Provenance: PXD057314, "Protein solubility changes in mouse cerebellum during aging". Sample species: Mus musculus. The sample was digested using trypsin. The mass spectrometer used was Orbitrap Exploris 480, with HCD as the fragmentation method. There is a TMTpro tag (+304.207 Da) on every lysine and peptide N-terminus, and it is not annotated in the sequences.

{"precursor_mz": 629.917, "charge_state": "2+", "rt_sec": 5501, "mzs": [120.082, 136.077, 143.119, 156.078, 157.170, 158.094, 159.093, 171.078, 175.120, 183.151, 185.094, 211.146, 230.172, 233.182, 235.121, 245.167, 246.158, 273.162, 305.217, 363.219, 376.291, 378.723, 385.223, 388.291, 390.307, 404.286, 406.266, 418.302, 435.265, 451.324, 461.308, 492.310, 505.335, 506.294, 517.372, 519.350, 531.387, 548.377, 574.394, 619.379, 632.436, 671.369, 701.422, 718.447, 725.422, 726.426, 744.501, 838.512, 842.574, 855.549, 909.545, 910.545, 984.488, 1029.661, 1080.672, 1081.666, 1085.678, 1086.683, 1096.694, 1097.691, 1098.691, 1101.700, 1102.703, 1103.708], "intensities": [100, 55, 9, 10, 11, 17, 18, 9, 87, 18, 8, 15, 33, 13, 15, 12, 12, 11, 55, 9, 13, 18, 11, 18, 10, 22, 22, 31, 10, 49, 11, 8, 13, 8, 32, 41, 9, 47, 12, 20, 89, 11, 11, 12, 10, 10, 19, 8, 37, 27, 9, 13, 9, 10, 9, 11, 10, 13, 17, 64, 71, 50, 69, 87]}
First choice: VLGLGLGGLR, very high
Modified residues: only the fixed ones
Intensity explained: 19%
Backbone bonds with an ion: 5 of 9
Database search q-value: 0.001
Taxon: Mus musculus
Ion assignments:
y1-NH3 158.094
y1 175.120
tag ion 305.217
y8-NH3²⁺ 363.219
a1 376.291
y4-NH3 385.223
b1 404.286
b2 517.372
b3 574.394
b5 744.501
y9 855.549